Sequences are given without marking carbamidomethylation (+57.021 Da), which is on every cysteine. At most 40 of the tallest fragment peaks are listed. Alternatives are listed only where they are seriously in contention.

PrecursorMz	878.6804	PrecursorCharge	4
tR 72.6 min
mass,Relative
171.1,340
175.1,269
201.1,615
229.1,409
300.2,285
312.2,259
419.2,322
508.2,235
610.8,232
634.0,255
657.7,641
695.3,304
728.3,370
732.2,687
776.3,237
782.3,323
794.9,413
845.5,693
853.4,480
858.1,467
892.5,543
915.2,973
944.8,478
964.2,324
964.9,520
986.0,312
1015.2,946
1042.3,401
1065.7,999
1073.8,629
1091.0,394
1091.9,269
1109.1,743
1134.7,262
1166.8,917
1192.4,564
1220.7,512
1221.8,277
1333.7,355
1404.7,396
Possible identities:
#1 HAELGNHAEAAQCMVHAAALVAEYLALLEDHR picked at isotope +1	low
Fragment assignments: y1 at 175.1, y2 at 312.2, b5 at 508.2, b18^3 at 634.0, b19^3 at 657.7, b13^2 or b20^3 at 695.3, b21^3 at 728.3, y6 at 782.3, b23^3 at 794.9, y7 at 853.4, y26^3 at 964.2, b20^2 at 1042.3

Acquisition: The study's record names Homo sapiens and Human coronavirus OC43. The study maps the subcellular location of human proteins by immuno-capture of organelles and subcellular structures from HEK293 cells carrying CRISPR-introduced endogenous tags, followed by mass spectrometry. It also profiles how protein localization changes after infection with coronavirus OC43. A centrifugation-based nuclear/organelle/cytosol fractionation complements the immunoprecipitations. The sample: strain: HEK293; material: cells. Enzyme used for proteolysis: trypsin. Data were collected with HCD fragmentation on Orbitrap Fusion Lumos. Low-resolution MS/MS; allow 0.5 m/z on fragment masses.